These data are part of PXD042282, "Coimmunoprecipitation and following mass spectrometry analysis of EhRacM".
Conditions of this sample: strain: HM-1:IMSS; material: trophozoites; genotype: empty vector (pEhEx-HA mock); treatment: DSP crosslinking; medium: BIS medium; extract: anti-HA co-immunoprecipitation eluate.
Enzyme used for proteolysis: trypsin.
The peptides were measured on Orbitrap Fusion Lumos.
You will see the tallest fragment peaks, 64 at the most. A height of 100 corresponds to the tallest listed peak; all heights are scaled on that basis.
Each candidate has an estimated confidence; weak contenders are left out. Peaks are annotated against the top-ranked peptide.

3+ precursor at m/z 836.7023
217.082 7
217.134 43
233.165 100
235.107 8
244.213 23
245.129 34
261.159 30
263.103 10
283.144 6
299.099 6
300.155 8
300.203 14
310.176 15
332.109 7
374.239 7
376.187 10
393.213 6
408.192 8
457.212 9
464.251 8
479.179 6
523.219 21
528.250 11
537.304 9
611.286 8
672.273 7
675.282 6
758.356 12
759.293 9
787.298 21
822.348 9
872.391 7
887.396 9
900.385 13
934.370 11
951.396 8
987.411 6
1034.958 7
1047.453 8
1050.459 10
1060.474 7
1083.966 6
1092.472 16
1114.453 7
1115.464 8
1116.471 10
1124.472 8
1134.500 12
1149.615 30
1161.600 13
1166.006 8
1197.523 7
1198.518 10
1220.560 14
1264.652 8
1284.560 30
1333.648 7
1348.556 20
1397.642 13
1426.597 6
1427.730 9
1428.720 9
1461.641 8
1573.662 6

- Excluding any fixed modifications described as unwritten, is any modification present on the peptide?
  Yes, this peptide has oxidation on M16 and oxidation on M18.

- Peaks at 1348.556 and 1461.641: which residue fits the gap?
  A residue mass of 113.084, that of leucine or isoleucine (L/I), matches the observed gap of 113.085.

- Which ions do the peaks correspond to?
  310.18 = y2 | 457.21 = y3 | 528.25 = y4 | 675.28 = y5 | 822.35 = y6 | 951.40 = y7 | 1114.45 = y8 | 1348.56 = y10 | 1461.64 = y11 | 1124.47 = y18^2 | 261.16 = b2 | 376.19 = b3 | 1047.45 = b9 | 393.21 = y3-CH4SO | 464.25 = y4-CH4SO | 611.29 = y5-CH4SO | 758.36 = y6-CH4SO | 887.40 = y7-CH4SO | 934.37 = y7-NH3 | 1050.46 = y8-CH4SO | 1197.52 = y9-CH4SO | 1284.56 = y10-CH4SO | 1397.64 = y11-CH4SO | 1092.47 = y18-CH4SO^2 | 1115.46 = y18-H2O^2 | 233.17 = a2 | 332.11 = internal DTD | 479.18 = internal FDTD | 1198.52 = y9-CH4SO 13C

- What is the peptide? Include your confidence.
  IFDTDFNGHISFYEFM[Oxidation]AM[Oxidation]YK - 99%

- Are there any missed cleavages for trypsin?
  The peptide contains none.

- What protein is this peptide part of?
  EF-hand calcium-binding domain containing protein (EHI_060740, C4MBE2), residues 102 to 121.